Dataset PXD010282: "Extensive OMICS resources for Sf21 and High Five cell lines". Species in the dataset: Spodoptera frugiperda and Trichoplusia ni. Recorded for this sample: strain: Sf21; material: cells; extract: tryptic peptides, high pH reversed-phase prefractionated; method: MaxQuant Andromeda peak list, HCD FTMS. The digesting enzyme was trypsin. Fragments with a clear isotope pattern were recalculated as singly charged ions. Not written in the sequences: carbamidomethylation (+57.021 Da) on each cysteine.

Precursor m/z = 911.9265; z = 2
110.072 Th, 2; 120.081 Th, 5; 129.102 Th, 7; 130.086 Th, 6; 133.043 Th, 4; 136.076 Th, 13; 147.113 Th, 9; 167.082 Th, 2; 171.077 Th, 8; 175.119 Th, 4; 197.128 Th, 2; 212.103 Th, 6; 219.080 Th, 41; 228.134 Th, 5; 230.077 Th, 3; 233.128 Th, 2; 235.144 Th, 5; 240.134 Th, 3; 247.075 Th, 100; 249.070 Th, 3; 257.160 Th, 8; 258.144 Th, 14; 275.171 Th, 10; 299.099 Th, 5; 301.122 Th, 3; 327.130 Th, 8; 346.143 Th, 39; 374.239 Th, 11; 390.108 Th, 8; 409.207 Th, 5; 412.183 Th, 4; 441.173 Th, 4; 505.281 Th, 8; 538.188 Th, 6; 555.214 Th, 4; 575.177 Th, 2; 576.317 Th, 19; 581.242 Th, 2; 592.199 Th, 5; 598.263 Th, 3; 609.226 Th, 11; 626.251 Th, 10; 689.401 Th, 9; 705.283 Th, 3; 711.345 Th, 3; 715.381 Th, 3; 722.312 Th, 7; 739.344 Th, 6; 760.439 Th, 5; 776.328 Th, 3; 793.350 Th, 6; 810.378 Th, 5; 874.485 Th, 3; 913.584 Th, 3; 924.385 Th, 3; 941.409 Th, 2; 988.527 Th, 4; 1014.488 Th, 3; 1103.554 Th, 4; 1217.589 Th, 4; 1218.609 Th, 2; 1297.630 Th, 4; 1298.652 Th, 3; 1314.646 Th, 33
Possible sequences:
#1 DMVYPNDNNAIAMVQK (prob. 99%)
Modifications: none
Monoisotopic mass: 1821.8390 Da
Share of listed intensity explained: 73%
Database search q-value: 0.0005
Measured neutral mass: 1821.838 Da
Matched peaks:
247.075	b(2)
219.080	a(2)
346.143	b(3)
1314.646	y(12)
576.317	y(5)
258.144	y(2)-NH3
136.076	imm Y
374.239	y(3)
275.171	y(2)
626.251	internal-PNDNNA
147.113	y(1)
689.401	y(6)
505.281	y(4)
327.130	internal-PND
257.160	y(2)-H2O
129.102	y(1)-H2O
130.086	y(1)-NH3
212.103	internal-PN
760.439	y(7)
228.134	internal-VQ
1297.630	y(12)-NH3
1103.554	y(10)
555.214	internal-PNDNN
988.527	y(9)
441.173	internal-PNDN
1217.589	y(11)
230.077	internal-ND
874.485	y(8)